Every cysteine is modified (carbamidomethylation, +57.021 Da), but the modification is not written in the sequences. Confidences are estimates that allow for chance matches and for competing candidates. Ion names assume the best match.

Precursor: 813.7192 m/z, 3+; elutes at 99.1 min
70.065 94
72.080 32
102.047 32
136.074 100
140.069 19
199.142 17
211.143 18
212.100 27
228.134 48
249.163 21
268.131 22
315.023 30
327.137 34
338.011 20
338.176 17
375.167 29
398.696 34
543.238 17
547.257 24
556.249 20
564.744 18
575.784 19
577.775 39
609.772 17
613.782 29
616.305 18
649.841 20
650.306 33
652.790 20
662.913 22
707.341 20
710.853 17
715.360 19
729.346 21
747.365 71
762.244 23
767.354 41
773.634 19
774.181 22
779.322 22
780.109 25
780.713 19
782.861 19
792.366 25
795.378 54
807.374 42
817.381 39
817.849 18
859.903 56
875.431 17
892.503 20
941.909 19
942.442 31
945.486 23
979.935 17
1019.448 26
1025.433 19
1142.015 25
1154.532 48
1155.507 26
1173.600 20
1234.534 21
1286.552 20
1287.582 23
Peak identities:
650.306  y(5)
747.365  y(6) +P
875.431  y(7) +Q
710.853  y(11)++
979.935  y(15)++
807.374  b(6)
1019.448  b(8) +PD
729.346  y(6)-H2O
249.163  a(2)
375.167  internal PNY
70.065  immonium P
72.080  immonium V
136.074  immonium Y
Likeliest peptide: YIGFYYPDPVYWQPNYEPK
Probability correct: 90%
Could also be: none close
PTMs: none; Elemental formula: C122H155N23O31; Monoisotopic mass: 2438.1259 Da; Precursor mass error: +4.0 ppm; Share of listed intensity explained: 29%; Cleavages seen: 6 of 18; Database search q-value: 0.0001; Order not shown by the fragments: Y1-F4, P7-D8, P9-W12, N15-K19

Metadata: Source organism: Haloferax mediterranei ATCC 33500. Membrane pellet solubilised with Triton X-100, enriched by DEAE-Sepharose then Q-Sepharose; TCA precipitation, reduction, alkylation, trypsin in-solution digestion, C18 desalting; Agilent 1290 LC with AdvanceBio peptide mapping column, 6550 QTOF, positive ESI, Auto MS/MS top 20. Sample details: strain: R-4 (ATCC 33500); material: membrane fraction (detergent micelles); genotype: wild type; treatment: anaerobic with 50 mM nitrate (denitrifying); time: 6 days anaerobic incubation; medium: 20% salt water with 0.5% yeast extract; extract: Triton X-100 solubilised membrane proteins; method: reversed-phase peptide LC, positive ESI QTOF, Auto MS/MS. Proteolysis was carried out with trypsin. Fragmentation was done with CID.